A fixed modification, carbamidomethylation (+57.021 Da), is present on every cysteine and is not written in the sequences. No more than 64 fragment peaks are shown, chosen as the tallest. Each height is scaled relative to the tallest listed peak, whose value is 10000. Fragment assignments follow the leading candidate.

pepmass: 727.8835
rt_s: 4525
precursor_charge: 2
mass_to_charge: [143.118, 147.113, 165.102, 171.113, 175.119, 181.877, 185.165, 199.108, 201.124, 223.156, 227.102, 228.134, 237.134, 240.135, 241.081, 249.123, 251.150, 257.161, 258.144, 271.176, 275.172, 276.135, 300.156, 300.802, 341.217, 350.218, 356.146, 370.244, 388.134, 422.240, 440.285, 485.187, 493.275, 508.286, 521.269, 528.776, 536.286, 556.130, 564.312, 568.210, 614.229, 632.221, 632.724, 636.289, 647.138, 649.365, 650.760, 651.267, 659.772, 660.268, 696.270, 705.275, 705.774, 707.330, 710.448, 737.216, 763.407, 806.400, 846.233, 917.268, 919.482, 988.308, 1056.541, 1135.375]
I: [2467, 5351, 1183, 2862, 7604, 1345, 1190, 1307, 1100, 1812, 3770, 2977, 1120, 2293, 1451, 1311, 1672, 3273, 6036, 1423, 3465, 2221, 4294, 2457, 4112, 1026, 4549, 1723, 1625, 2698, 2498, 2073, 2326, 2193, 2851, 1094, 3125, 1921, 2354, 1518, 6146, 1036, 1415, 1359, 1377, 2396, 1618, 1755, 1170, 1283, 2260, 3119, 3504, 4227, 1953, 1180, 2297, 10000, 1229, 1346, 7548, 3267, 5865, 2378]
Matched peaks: y1+ = 175.119; y5+ = 521.269; y6+ = 636.289; y7+ = 707.330; y8+ = 806.400; y9+ = 919.482; y10+ = 1056.541; y10++ = 528.776; b2+ = 171.113; b3+ = 300.156; b5+ = 536.286; b6+ = 649.365; a2+ = 143.118; a5+ = 508.286; internal-VHI = 350.218
Rank 1: GIEVHIVADATSSR - 99%
Modified residues: none
Formula: C61H103N19O22
Calculated monoisotopic mass: 1453.7525 Da
Intensity explained: 34%
Backbone bonds with an ion: 9 of 13
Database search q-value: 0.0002
Precursor neutral mass: 1453.752 Da
Residues whose order the peaks leave open: G1-I2, A10-S13

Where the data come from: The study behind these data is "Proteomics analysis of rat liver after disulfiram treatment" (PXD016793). The sample under study is from Rattus norvegicus. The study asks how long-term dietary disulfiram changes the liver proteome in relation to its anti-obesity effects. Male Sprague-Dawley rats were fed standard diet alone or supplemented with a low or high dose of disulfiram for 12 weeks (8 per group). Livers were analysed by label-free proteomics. Recorded for this sample: strain: Sprague-Dawley; material: liver; treatment: none (standard diet alone); dose: 0 mg/kg body weight; medium: standard diet; time: 12 weeks. Protease used: trypsin. Tandem mass spectra were obtained on Q Exactive by means of HCD fragmentation.